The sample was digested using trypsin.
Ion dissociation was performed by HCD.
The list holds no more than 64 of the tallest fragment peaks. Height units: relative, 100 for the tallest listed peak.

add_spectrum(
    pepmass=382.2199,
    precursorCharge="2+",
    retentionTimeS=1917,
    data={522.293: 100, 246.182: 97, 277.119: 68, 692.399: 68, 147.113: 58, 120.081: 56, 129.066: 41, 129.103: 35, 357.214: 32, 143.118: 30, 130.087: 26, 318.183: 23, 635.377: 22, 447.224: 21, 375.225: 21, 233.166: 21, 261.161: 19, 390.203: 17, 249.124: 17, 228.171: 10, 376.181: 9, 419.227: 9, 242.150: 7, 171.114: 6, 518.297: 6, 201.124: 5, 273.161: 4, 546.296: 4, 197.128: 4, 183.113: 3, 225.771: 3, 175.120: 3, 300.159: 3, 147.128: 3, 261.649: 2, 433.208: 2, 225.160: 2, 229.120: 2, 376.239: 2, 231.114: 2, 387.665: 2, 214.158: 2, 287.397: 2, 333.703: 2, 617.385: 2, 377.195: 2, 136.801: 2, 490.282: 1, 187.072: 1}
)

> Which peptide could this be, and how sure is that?
AGLFEVK, probability 99%

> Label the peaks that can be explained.
120.081: imm(F); 129.066: b2; 129.103: y1-H2O; 130.087: y1-NH3; 143.118: internal GL-CO; 147.113: y1; 171.114: internal GL; 201.124: internal EV-CO; 214.158: a3; 228.171: y2-H2O; 229.120: internal EV; 233.166: internal LF-CO; 242.150: b3; 246.182: y2; 249.124: internal FE-CO; 261.161: internal LF; 261.649: y4^2; 277.119: internal FE; 318.183: internal GLF; 357.214: y3-H2O; 375.225: y3; 390.203: internal LFE; 447.224: internal GLFE; 522.293: y4; 635.377: y5; 692.399: y6

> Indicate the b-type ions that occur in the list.
b2 and b3.

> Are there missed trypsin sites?
The peptide contains none.

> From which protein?
T-complex protein 1 subunit gamma (CFC21_109791, A0A9R1MLS8), residues 356 to 362 (not unique: other genes encoding it, 2).